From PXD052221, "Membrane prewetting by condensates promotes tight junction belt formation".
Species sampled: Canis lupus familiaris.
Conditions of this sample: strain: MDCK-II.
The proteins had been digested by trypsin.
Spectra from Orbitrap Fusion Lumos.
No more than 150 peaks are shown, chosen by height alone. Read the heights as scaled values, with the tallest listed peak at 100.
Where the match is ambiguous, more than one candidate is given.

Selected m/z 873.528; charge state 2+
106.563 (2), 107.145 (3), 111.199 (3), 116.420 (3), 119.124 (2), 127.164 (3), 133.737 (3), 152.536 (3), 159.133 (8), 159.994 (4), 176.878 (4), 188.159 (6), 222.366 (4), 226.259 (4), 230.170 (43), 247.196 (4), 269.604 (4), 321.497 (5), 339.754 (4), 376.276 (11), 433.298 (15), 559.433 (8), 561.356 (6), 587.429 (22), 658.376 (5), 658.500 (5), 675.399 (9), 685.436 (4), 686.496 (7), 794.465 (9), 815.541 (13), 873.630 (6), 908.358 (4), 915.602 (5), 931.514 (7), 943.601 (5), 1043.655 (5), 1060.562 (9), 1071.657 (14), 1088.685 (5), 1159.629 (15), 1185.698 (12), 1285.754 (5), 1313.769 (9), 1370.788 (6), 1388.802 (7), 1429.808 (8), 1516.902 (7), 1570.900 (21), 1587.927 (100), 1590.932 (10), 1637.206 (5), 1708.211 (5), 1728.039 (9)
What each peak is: 376.276 (y1), 433.298 (y2), 561.356 (y3), 675.399 (y4), 931.514 (y7), 1060.562 (y8), 1159.629 (y9), 587.429 (b1), 686.496 (b2), 815.541 (b3), 943.601 (b5), 1071.657 (b6), 1185.698 (b7), 1313.769 (b8), 1370.788 (b9), 658.376 (y4-NH3), 559.433 (a1), 658.500 (a2), 915.602 (a5), 230.170 (whole tag)
Top hit: [+229.1629]-K[+229.1629]VEGAQNQGK[+229.1629] [firm, 99%]
Modified residues: a TMT 6/10/11-plex tag on the N-terminus, a TMT 6/10/11-plex tag on K1 and a TMT 6/10/11-plex tag on K10; Chemical formula: C67[13C]12H135N18[15N]3O22; Theoretical neutral mass: 1745.0404 Da; Intensity explained: 45%; Bond coverage: 8 of 9; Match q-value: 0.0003; Protein: Ribosome-binding protein 1 (RRBP1, Q28298); Residues the ladder does not order: G4-A5